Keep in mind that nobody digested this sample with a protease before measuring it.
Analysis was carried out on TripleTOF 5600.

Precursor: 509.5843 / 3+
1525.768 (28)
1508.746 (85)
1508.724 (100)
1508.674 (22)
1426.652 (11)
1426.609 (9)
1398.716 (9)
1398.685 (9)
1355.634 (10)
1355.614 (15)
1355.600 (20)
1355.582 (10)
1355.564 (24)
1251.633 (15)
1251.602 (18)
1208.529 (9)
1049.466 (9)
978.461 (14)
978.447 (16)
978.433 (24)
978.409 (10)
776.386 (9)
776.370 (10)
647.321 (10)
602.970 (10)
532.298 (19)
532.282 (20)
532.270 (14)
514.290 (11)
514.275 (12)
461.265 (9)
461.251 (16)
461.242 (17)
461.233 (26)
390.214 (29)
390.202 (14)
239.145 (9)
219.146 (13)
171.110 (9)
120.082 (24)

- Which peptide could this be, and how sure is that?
  QFVRFDSDAASQR
Estimated probability: 99%

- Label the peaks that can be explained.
  - 120.082: Imm-F
- 390.214: y3
- 461.251: y4
- 514.275: b4-NH3
- 532.282: y5
- 647.321: y6
- 776.370: b6-NH3
- 978.433: b8-NH3
- 1049.466: b9-NH3
- 1251.602: y11
- 1398.685: y12

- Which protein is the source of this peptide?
  HLA class I histocompatibility antigen, A alpha chain (HLA-A, P04439), residues 56 to 68.

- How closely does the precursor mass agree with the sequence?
  Referenced to the computed m/z of 509.5831, the error is +2.4 ppm.

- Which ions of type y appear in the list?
  y3, y4, y5, y6, y11 and y12.

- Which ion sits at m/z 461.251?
  mz=461.251; ion=y4; description=the last 4 residues (ASQR), charge 1+